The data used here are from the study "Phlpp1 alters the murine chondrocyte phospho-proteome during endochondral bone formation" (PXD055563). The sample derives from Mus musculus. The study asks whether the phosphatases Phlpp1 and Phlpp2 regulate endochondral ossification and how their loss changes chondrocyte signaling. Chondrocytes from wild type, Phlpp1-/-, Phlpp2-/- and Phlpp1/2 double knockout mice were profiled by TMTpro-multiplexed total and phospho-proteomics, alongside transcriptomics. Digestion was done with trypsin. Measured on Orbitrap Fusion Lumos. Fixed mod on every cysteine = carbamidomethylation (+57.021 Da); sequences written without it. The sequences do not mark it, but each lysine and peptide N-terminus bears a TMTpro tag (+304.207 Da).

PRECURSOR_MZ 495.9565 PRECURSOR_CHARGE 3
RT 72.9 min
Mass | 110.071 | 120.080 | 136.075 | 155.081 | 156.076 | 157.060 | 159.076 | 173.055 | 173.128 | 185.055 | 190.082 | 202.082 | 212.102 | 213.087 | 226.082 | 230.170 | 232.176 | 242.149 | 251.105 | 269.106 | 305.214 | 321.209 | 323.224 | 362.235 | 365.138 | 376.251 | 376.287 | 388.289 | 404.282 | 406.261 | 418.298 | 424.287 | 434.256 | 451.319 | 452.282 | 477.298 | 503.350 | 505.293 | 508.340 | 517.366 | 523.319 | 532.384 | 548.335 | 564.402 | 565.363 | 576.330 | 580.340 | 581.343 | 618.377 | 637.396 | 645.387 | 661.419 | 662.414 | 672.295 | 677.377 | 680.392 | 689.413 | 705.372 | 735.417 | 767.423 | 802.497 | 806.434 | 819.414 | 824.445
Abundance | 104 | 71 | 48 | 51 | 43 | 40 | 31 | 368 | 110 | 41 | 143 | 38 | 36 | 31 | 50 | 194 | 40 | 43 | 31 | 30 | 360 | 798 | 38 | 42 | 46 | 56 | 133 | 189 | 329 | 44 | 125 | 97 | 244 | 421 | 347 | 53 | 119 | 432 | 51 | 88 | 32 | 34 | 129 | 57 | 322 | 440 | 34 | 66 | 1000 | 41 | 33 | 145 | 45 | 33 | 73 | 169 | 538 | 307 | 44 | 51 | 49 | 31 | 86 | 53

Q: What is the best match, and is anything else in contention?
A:
1. FLDSGPNK (98%)

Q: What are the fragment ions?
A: 451.319 -> y1, 305.214 -> intact tag, 452.282 -> b1, 565.363 -> b2, 680.392 -> b3, 548.335 -> y2-NH3, 424.287 -> a1, 120.080 -> F immonium, 824.445 -> b5, 767.423 -> b4, 662.414 -> y3, 645.387 -> y3-NH3, 806.434 -> b5-H2O

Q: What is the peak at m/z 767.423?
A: Assignment for m/z 767.423: b4, i.e. the first 4 residues (FLDS), charge 1+.

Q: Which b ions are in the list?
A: b1, b2, b3, b4 and b5.

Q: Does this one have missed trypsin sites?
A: No missed cleavages.